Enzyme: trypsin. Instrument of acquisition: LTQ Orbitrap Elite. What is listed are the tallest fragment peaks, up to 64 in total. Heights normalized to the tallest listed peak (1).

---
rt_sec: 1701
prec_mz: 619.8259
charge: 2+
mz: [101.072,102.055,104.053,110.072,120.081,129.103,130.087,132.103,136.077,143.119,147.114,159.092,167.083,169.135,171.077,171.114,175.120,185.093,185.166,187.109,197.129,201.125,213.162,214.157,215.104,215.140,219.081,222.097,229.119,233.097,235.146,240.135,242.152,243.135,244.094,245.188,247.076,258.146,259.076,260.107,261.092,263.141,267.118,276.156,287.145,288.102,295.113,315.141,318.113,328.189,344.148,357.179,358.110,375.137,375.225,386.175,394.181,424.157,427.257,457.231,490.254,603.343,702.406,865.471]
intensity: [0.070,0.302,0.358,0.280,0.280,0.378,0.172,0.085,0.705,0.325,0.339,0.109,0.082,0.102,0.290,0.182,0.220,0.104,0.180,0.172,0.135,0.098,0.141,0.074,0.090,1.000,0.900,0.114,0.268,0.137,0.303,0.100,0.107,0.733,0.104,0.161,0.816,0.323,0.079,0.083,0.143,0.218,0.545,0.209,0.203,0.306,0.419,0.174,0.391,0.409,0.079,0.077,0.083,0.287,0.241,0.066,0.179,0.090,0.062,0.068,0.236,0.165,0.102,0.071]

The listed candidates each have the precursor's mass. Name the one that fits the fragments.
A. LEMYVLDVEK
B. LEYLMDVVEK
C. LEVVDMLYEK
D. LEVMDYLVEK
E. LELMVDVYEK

LEMYVLDVEK, labeled A. The number of matched b and y ions is 8 for A, 4 for B, 3 for C, 4 for D and 3 for E.

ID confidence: near certain
Peak annotations: E immonium at 102.06; M immonium at 104.05; y1-H2O at 129.10; y1-NH3 at 130.09; Y immonium at 136.08; y1 at 147.11; a2 at 215.14; b2 at 243.14; y2-H2O at 258.15; y2 at 276.16; internal-VLD at 328.19; internal-DVE at 344.15; y3 at 375.23; internal-MYV at 394.18; internal-EMY at 424.16; internal-VLDV at 427.26; internal-LDVE at 457.23; y4 at 490.25; y5 at 603.34; y6 at 702.41; y7 at 865.47